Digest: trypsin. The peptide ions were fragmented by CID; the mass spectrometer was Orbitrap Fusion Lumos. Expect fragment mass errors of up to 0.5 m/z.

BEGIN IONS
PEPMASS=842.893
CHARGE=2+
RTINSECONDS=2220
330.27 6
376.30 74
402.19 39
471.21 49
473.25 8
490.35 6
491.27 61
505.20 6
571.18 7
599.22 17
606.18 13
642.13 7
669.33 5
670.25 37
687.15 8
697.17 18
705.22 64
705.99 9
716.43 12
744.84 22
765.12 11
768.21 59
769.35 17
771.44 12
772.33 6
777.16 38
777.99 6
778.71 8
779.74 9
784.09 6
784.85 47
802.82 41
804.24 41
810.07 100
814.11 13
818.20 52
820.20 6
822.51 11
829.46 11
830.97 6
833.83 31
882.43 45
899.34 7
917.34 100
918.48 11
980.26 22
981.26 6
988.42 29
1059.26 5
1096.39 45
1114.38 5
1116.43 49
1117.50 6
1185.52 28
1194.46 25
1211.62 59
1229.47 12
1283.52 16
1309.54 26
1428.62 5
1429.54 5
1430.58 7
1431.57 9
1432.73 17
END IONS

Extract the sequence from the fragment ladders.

The neutral mass is 1683.771 Da for the 2+ precursor at m/z 842.893.

Series: y; read from: C-terminus; start: water plus a proton (19.018):
y1 376.30: +357.28 = K(+229.16)
y2 491.27: +114.97 = D
y3 606.18: +114.91 = D
y4 705.22: +99.04 = V
y5 820.20: +114.98 = D
y6 917.34: +97.14 = P
y7 988.42: +71.08 = A
y8 1059.26: +70.84 = A
y9 1116.43: +57.17 = G
y? 1283.52: +167.09 = a gap (residues unknown)
Delta mass, final y ion to intact peptide (MH+): 401.26 = possibly A + T, or D + G, after taking off the terminal +229.16

Starting from a proton (1.007), the b series reads from the N-terminus:
b2 402.19: +401.18 = possibly A + T, or D + G, after taking off the terminal +229.16
b? 697.17: +294.98 = a gap (residues unknown)
b? 768.21: +71.04 = A
b? 980.26: +212.05 = possibly D + P, or L/I + V
b? 1194.46: +214.20 = possibly D + V, or L/I + T
b? 1309.54: +115.08 = D
Step from the last b ion to MH+ less water: 357.23 = K(+229.16)

So far the sequence reads [401.18 Da][167.09 Da]GAAPDVDDK[TMT6plex], with masses in place of the unread parts.

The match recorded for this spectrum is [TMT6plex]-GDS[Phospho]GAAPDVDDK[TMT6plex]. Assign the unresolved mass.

- [TMT6plex]-GD: calculated 401.211, observed 401.18
- S[Phospho]: calculated 166.998, observed 167.09
The whole peptide comes to 1683.776 Da, against 1683.771 measured.

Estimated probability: 0.99
Ions assigned:
376.30	y1
402.19	b2
471.21	b3-H3PO4
473.25	y2-H2O
491.27	y2
599.22	b5-H3PO4
606.18	y3
642.13	y10^2
669.33	a5
670.25	b6-H3PO4
687.15	y4-H2O
697.17	b5
705.22	y4
768.21	b6
769.35	b6 iso1
820.20	y5
833.83	prec-H2O^2
882.43	b8-H3PO4
899.34	y6-H2O
917.34	y6
918.48	y6 iso1
980.26	b8
988.42	y7
1059.26	y8
1096.39	b10-H3PO4
1116.43	y9
1117.50	y9 iso1
1185.52	y10-H3PO4
1194.46	b10
1211.62	b11-H3PO4
1283.52	y10
1309.54	b11